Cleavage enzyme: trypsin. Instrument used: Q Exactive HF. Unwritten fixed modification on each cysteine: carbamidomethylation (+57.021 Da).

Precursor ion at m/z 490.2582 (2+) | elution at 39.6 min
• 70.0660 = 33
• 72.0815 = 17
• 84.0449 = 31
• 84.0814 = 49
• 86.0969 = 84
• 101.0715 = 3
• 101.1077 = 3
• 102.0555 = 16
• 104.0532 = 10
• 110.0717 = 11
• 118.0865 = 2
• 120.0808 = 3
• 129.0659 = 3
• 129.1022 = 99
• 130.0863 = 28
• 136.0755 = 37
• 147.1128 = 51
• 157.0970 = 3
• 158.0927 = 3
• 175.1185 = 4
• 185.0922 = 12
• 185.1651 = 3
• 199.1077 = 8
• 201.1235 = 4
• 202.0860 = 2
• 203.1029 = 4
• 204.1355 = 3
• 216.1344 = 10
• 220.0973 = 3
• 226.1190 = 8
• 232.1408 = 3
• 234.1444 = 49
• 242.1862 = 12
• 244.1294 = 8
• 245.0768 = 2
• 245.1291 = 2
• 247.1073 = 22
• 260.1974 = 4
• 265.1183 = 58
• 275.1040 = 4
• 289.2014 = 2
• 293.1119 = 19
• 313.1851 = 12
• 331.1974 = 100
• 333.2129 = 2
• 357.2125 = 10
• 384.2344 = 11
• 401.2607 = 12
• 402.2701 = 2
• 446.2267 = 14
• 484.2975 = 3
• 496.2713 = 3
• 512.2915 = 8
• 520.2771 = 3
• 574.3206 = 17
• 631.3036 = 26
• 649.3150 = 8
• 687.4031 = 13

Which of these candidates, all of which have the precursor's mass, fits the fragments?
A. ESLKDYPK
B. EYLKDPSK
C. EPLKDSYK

Option B. How many b and y ions match? 1 for A, 8 for B and 1 for C.

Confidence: 0.99
Peak identities: 70.0660 immonium P | 84.0449 immonium E-H2O | 84.0814 immonium K-NH3 | 86.0969 immonium L/I | 101.1077 immonium K | 102.0555 a1 | 129.1022 y1-H2O | 130.0863 y1-NH3 | 136.0755 immonium Y | 147.1128 y1 | 157.0970 int. PS-CO | 185.0922 int. PS | 216.1344 y2-H2O | 234.1444 y2 | 242.1862 int. LK | 244.1294 int. KD | 265.1183 a2 | 275.1040 b2-H2O | 293.1119 b2 | 313.1851 y3-H2O | 331.1974 y3 | 357.2125 int. LKD | 446.2267 y4 | 520.2771 int. YLKD | 574.3206 y5 | 631.3036 b5-H2O | 649.3150 b5 | 687.4031 y6